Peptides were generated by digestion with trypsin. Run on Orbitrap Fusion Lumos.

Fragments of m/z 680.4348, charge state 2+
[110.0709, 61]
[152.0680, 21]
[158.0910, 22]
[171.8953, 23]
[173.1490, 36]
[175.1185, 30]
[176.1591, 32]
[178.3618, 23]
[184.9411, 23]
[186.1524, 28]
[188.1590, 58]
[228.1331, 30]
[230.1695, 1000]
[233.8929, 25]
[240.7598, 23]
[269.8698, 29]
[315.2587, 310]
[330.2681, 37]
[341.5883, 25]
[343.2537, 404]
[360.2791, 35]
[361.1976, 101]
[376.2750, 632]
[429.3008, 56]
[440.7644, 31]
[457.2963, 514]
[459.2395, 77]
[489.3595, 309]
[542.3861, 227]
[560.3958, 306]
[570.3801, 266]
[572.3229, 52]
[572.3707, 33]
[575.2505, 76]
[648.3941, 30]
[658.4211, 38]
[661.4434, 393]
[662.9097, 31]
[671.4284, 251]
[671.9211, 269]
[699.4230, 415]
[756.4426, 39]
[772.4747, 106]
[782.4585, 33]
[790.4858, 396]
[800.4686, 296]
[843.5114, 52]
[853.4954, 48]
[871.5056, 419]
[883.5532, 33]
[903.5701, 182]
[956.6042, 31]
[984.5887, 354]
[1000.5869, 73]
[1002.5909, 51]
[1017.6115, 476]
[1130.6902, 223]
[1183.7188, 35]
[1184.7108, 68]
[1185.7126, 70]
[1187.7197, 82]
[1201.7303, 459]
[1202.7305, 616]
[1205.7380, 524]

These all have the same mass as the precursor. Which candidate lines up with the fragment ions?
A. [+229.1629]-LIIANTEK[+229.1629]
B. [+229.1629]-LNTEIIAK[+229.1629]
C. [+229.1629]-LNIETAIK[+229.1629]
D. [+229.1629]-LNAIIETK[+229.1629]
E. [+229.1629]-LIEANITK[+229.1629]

The answer is [+229.1629]-LNIETAIK[+229.1629], option C. For the b and y ions, the match counts are 4 for A, 8 for B, 14 for C, 7 for D and 5 for E.

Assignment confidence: 99%
Fragment ions: {"y1": 376.28, "y2": 489.36, "y3": 560.40, "y4": 661.44, "y5": 790.49, "y6": 903.57, "y7": 1017.61, "b1": 343.25, "b2": 457.30, "b3": 570.38, "b4": 699.42, "b5": 800.47, "b6": 871.51, "b7": 984.59, "y5-H2O": 772.47, "y7-NH3": 1000.59, "b5-H2O": 782.46, "b6-H2O": 853.50, "a1": 315.26, "a2": 429.30, "a3": 542.39, "a6": 843.51, "precursor-H2O++": 671.43, "precursor-NH3++": 671.92, "int. NI": 228.13, "cleaved tag": 230.17}